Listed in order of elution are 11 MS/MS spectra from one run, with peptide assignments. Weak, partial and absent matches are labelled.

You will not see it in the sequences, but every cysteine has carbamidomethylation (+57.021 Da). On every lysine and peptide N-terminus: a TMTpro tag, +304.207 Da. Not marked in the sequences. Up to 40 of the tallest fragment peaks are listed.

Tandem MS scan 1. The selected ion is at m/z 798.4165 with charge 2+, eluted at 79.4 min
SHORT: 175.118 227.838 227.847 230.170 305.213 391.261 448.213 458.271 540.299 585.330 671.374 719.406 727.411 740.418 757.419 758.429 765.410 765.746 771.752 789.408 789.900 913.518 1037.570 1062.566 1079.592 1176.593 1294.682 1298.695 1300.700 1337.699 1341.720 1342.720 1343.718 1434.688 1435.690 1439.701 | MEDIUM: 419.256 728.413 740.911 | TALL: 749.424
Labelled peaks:
- 749.424: parent-H3PO4++
- 419.256: b1
- 175.118: y1
- 1079.592: y10-H3PO4
- 913.518: y8
- 458.271: y4
- 585.330: b3-H3PO4
- 540.299: y10-H3PO4++
- 305.213: whole tag
- 391.261: a1
- 789.408: parent-H2O++
- 789.900: parent-NH3++
Candidate: NPS(ph)PTTRPVSR [fairly confident, 90%]
Intensity explained: 56%
Backbone bonds with an ion: 4 of 10
Source protein: Cip1-interacting zinc finger protein (CIZ1, Q9ULV3)
Position in protein: 836-846
Species: Homo sapiens
Measured neutral mass: 1594.818 Da

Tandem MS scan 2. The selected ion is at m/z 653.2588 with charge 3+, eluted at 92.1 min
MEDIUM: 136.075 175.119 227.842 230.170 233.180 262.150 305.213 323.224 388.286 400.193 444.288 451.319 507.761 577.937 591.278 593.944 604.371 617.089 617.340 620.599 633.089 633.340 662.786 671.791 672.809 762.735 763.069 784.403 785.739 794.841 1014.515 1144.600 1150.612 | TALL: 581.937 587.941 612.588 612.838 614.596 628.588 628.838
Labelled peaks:
- 175.119: y1
- 136.075: imm(Y)
- 305.213: whole tag
- 620.599: parent-H3PO4+++
- 262.150: y2
- 591.278: b9-H3PO4++
- 672.809: b10-H3PO4++
Candidate: DGYGGSRDS(ph)YSS(ph)SR [doubtful, 35%] or DGYGGS(ph)RDSYSS(ph)SR [doubtful, 20%] or DGYGGSRDS(ph)YS(ph)SSR [doubtful, 10%] or DGYGGS(ph)RDSYS(ph)SSR [doubtful, 5%]
Measured neutral mass: 1956.755 Da

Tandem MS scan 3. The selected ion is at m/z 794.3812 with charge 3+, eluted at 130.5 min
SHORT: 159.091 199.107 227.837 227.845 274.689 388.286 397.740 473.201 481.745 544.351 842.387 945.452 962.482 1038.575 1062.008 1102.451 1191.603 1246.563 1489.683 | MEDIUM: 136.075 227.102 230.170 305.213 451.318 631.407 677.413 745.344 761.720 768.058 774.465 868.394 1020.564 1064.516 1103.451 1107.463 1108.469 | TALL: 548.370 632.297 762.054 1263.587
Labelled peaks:
- 632.297: b7++
- 548.370: y2
- 1263.587: b7
- 762.054: parent-H3PO4+++ iso1
- 1020.564: y6-H3PO4
- 761.720: parent-H3PO4+++
- 451.318: y1
- 868.394: b11-H3PO4++
- 631.407: y3-H3PO4
- 305.213: whole tag
- 745.344: b9++
- 136.075: imm(Y)
- 227.102: int. PE
- 481.745: b5++
- 1246.563: b7-NH3
- 962.482: b5
- 199.107: int. PE-CO
- 159.091: imm(W)
- 274.689: y2++
- 1489.683: b9
- 397.740: y4-H3PO4++
- 945.452: b5-NH3
Candidate: NREEEWDPEYT(ph)PK [confident, 99%]
Intensity explained: 72%
Backbone bonds with an ion: 5 of 12
Source protein: Thyroid hormone receptor-associated protein 3 (THRAP3, Q9Y2W1)
Position in protein: 864-876
Species: Homo sapiens
Measured neutral mass: 2380.122 Da

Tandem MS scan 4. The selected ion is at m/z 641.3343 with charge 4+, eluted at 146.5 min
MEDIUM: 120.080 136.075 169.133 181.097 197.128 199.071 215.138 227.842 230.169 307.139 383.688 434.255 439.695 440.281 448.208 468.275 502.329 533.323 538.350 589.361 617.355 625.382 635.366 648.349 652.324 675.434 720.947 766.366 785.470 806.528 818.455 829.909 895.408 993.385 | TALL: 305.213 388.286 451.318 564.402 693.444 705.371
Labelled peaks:
- 451.318: y1
- 564.402: y2
- 305.213: whole tag
- 693.444: y3
- 652.324: b3-H3PO4
- 766.366: b4-H3PO4
- 806.528: y4
- 136.075: imm(Y)
- 617.355: int. DSK-H2O
- 895.408: b5-H3PO4
- 720.947: y7++
- 829.909: b9-H3PO4++
- 468.275: b1
- 785.470: y8++
- 675.434: y3-H2O
- 635.366: int. DSK
- 993.385: b5
- 440.281: a1
Candidate: YS(ph)DNEEDSKIELK [confident, 99%]
Intensity explained: 53%
Backbone bonds with an ion: 7 of 12
Source protein: Lamina-associated polypeptide 2, isoforms beta/gamma (TMPO, P42167)
Position in protein: 183-195
Species: Homo sapiens
Measured neutral mass: 2561.308 Da

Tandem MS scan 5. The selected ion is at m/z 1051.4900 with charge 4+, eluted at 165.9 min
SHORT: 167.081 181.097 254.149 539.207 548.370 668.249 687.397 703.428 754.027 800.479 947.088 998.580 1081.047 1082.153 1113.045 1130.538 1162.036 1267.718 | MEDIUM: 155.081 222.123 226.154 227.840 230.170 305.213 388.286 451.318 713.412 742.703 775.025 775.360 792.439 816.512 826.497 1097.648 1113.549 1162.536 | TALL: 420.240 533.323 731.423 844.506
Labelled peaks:
- 844.506: b5
- 731.423: b4
- 533.323: b2
- 420.240: b1
- 451.318: y1
- 792.439: y4
- 155.081: int. PG
- 775.360: y10-NH3++
- 713.412: b4-H2O
- 816.512: a5
- 826.497: b5-H2O
- 1097.648: b8
- 1113.549: y17-H3PO4++ iso1
- 775.025: y17+++
- 305.213: whole tag
- 1162.536: y17++ iso1
- 998.580: b7
- 1113.045: y17-H3PO4++
- 254.149: int. PGV
- 703.428: a4
- 1267.718: b10-H3PO4
- 1162.036: y17++
Candidate: DLPTIPGVTS(ph)PSSDEPPM(ox)EASQSHLRNS(ph)PEDK [tentative, 40%] or DLPTIPGVTSPS(ph)SDEPPM(ox)EASQSHLRNS(ph)PEDK [doubtful, 10%] or DLPTIPGVTSPSS(ph)DEPPM(ox)EASQSHLRNS(ph)PEDK [doubtful, 10%] or DLPTIPGVTS(ph)PSSDEPPM(ox)EASQS(ph)HLRNSPEDK [doubtful, 10%]
Measured neutral mass: 4201.931 Da

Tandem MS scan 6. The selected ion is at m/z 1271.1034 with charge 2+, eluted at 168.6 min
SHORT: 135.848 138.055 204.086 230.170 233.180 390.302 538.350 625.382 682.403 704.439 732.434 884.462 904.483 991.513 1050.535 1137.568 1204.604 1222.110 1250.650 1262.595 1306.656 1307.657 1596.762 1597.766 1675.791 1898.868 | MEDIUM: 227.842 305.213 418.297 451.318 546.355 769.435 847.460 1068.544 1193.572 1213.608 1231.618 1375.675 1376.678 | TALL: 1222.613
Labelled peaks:
- 1068.544: y8
- 847.460: b4
- 418.297: b1
- 769.435: y5
- 1376.678: b10-H3PO4 iso1
- 546.355: b2
- 1193.572: b8
- 1375.675: b10-H3PO4
- 305.213: whole tag
- 451.318: y1
- 1262.595: parent-NH3++
- 390.302: a1
- 1597.766: y14-H3PO4 iso1
- 538.350: y2
- 682.403: y4
- 1250.650: y10-H3PO4
- 732.434: b3
- 1222.110: parent-H3PO4++
- 1596.762: y14-H3PO4
- 625.382: y3
- 991.513: b6
- 1307.657: b9 iso1
- 1137.568: y9-H3PO4
- 884.462: y6
- 1050.535: y8-H2O
- 1306.656: b9
- 904.483: b5
- 704.439: a3
Candidate: LQWDGSSDLS(ph)PSDSGSSK [confident, 99%]
Intensity explained: 59%
Backbone bonds with an ion: 15 of 17
Source protein: Ataxin-7-like protein 3 (ATXN7L3, Q14CW9)
Position in protein: 272-289
Species: Homo sapiens
Measured neutral mass: 2540.192 Da

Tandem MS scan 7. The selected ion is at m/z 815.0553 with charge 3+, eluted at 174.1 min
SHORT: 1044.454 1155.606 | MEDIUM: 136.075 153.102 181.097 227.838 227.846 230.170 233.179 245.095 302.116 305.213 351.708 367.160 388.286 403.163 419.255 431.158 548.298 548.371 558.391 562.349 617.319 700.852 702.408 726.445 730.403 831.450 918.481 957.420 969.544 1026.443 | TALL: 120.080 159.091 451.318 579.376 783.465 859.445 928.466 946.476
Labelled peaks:
- 451.318: y1
- 783.465: y4
- 159.091: imm(W)
- 946.476: b6-H3PO4
- 579.376: y2
- 859.445: b5-H3PO4
- 120.080: imm(F)
- 245.095: int. PM(ox)
- 1026.443: b6-H2O
- 730.403: b4-H3PO4
- 969.544: y5
- 431.158: int. PM(ox)GE
- 726.445: y3
- 617.319: b3-H3PO4
- 305.213: whole tag
- 562.349: y2-NH3
- 302.116: int. PM(ox)G
- 957.420: b5
- 419.255: b1
- 548.298: b2
- 1044.454: b6
- 1155.606: y7
Candidate: NES(ph)LESPM(ox)GEWGFQK [confident, 99%]
Intensity explained: 75%
Backbone bonds with an ion: 10 of 14
Source protein: Starch-binding domain-containing protein 1 (STBD1, O95210)
Position in protein: 143-157
Species: Homo sapiens
Measured neutral mass: 2442.144 Da

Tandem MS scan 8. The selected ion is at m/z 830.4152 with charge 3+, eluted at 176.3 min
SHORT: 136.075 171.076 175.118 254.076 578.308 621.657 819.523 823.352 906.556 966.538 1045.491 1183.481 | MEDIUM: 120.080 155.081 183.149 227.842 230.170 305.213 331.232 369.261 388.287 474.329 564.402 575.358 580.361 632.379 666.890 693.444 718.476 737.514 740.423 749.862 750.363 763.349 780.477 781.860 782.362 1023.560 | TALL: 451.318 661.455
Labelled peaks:
- 451.318: y1
- 580.361: y2
- 305.213: whole tag
- 780.477: y4
- 693.444: y3
- 1023.560: y7
- 136.075: imm(Y)
- 823.352: b4
- 1183.481: b8
- 966.538: y6
Candidate: TSSY(ph)STDGLGLGGESLEK [tentative, 45%] or TS(ph)SYSTDGLGLGGESLEK [doubtful, 20%] or TSS(ph)YSTDGLGLGGESLEK [doubtful, 15%] or T(ph)SSYSTDGLGLGGESLEK [doubtful, 5%]
Source protein: Pleckstrin homology domain-containing family H member 1 (PLEKHH1, Q9ULM0)
Position in protein: 564-581
Species: Homo sapiens
Measured neutral mass: 2488.224 Da

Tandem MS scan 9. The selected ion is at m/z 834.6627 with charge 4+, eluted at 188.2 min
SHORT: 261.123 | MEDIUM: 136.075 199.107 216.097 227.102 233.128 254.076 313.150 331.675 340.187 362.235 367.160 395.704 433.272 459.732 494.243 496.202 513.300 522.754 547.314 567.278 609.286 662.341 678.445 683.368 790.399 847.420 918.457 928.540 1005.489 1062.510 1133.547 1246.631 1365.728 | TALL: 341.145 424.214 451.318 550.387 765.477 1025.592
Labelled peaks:
- 451.318: y1
- 765.477: y4
- 550.387: y2
- 341.145: int. PEN
- 1025.592: y6
- 662.341: b4
- 918.457: b7
- 1133.547: b10
- 790.399: b5
- 1246.631: b11
- 227.102: int. PE
- 847.420: b6
- 547.314: b3
- 683.368: y9++
- 678.445: y3
- 233.128: int. PY-CO
- 1365.728: y9
- 1005.489: b8
- 433.272: b2
- 216.097: int. SQ
- 513.300: y6++
- 362.235: b1
- 1062.510: b9
- 199.107: int. PE-CO
- 136.075: imm(Y)
- 928.540: y5
- 340.187: int. ELP
- 261.123: int. PY
Candidate: GANDQGASGALSS(ph)DLELPENPYSQVK [tentative, 60%] or GANDQGASGALS(ph)SDLELPENPYSQVK [doubtful, 35%]
Source protein: Cingulin (CGN, Q9P2M7)
Position in protein: 84-109
Species: Homo sapiens
Measured neutral mass: 3334.622 Da

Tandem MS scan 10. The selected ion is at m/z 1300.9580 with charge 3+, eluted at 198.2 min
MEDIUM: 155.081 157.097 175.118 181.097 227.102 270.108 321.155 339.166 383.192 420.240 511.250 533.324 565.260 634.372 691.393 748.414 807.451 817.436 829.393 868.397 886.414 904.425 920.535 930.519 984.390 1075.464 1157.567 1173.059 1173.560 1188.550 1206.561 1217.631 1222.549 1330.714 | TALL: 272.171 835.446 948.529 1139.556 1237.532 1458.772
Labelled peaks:
- 948.529: b7
- 272.171: y2
- 1139.556: y11-H3PO4
- 835.446: b6
- 1237.532: y11
- 1458.772: b12
- 270.108: int. PGD
- 886.414: y8-H3PO4
- 420.240: b1
- 930.519: b7-H2O
- 155.081: int. PG
- 1217.631: b10
- 984.390: y8
- 817.436: b6-H2O
- 634.372: b3
- 920.535: a7
- 1330.714: b11
- 748.414: b5
- 511.250: int. PGDLQ
- 175.118: y1
- 533.324: b2
- 807.451: a6
- 227.102: int. PE
- 339.166: int. PGPS
- 565.260: int. PGPSPE
- 691.393: b4
- 383.192: int. LPGD
- 829.393: y7-H3PO4
- 157.097: int. GV
- 1173.059: y24-H3PO4++
Candidate: DLTGGSLPGDLQPGPSPESEGGPTLPGVGPNYNS(ph)PR [fairly confident, 90%]
Intensity explained: 84%
Backbone bonds with an ion: 14 of 35
Source protein: Sal-like protein 4 (SALL4, Q9UJQ4)
Position in protein: 497-532
Species: Homo sapiens
Measured neutral mass: 3899.852 Da

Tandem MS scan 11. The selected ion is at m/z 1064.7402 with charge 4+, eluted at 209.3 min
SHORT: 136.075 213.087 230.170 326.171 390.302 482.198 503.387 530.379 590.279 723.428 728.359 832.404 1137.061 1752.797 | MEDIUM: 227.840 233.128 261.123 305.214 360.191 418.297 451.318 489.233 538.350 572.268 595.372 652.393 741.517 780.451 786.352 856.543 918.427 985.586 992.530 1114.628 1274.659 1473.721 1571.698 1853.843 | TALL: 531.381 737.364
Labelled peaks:
- 531.381: b2
- 737.364: y15-H3PO4++
- 418.297: b1
- 652.393: y4
- 786.352: y15++
- 780.451: y6
- 1473.721: y15-H3PO4
- 451.318: y1
- 261.123: int. PY
- 233.128: int. PY-CO
- 992.530: y8
- 856.543: b5
- 1114.628: b7
- 985.586: b6
- 1853.843: b13
- 538.350: y2
- 1274.659: b8
- 305.214: whole tag
- 360.191: int. PYV
- 489.233: int. PYVE
- 595.372: y3
- 741.517: b4
- 1571.698: y15
- 326.171: int. PLD
- 590.279: int. PYVET
- 136.075: imm(Y)
- 390.302: a1
- 213.087: int. PD
- 503.387: a2
- 723.428: y5
- 1752.797: b12
Candidate: LIPLDEECSM(ox)DETPYVETLEPGGSGGS(ph)PDGAGGSK [leaning, 80%] or LIPLDEECSM(ox)DETPYVETLEPGGS(ph)GGSPDGAGGSK [doubtful, 20%]
Source protein: Serine/threonine-protein phosphatase 1 regulatory subunit 10 (PPP1R10, Q96QC0)
Position in protein: 519-553
Species: Homo sapiens
Measured neutral mass: 4254.932 Da

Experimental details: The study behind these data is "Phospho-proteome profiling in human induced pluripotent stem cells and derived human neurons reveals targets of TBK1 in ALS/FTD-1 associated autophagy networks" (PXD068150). Sample source (organism): Homo sapiens. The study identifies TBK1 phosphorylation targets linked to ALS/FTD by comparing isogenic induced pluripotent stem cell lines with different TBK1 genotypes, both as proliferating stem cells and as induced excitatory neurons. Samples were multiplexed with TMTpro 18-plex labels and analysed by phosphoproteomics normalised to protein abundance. Sample conditions: method: TMTpro 18-plex, Orbitrap HCD MS2. Enzyme used for proteolysis: trypsin. Fragmented using HCD.